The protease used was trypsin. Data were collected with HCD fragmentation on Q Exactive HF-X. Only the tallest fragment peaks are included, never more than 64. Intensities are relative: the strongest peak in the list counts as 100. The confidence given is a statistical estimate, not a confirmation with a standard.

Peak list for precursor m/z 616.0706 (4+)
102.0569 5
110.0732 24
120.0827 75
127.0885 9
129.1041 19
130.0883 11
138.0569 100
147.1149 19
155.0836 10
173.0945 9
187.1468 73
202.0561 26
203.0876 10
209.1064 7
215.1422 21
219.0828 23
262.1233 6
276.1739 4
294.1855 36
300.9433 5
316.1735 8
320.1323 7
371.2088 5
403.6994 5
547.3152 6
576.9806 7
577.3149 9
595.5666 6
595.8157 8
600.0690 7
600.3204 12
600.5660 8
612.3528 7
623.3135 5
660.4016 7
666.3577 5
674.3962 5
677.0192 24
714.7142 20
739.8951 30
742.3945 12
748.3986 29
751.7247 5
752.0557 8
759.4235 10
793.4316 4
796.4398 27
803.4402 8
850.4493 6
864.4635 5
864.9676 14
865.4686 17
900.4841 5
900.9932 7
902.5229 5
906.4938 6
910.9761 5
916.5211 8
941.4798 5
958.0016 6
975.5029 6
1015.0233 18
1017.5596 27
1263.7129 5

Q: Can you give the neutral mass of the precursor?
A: It is 2460.253 Da, since (m/z − 1.00728) × 4 gives that value.

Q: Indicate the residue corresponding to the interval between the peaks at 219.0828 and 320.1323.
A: The separation is 101.0495, consistent with threonine (T) at residue mass 101.0477.

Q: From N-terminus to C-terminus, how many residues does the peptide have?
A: 21 residues.

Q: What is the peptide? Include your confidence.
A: AM[+15.9949]TLNDAHIFVRPDQIAEEFK
Confidence in the match: almost certain

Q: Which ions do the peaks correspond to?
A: 120.0827 is Imm-F, 187.1468 is int. TL-28, 294.1855 is y2, 739.8951 is y12^2, 748.3986 is y19^3, 796.4398 is y13^2, 110.0732 is Imm-H, 677.0192 is y17^3, 219.0828 is b2, 215.1422 is int. TL, 714.7142 is y18^3, 147.1149 is y1, 129.1041 is y1-18, 1015.0233 is y17^2, 865.4686 is y14^2 iso1, 864.9676 is y14^2, 600.3204 is prec-64^4 iso1, 130.0883 is y1-17, 155.0836 is b2-64, 577.3149 is y14^3 iso1, 600.5660 is prec-64^4 iso2, 576.9806 is y14^3, 900.9932 is y15^2 iso1, 320.1323 is b3, 209.1064 is int. AH, 600.0690 is prec-64^4, 958.0016 is y16^2, 900.4841 is y15^2, 864.4635 is y7, 666.3577 is y11^2, 102.0569 is Imm-E, 623.3135 is y5, 910.9761 is b16-18^2, 276.1739 is y2-18

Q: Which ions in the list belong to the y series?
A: y1, y2, y5, y7, y11, y12, y13, y14, y15, y16, y17, y18 and y19.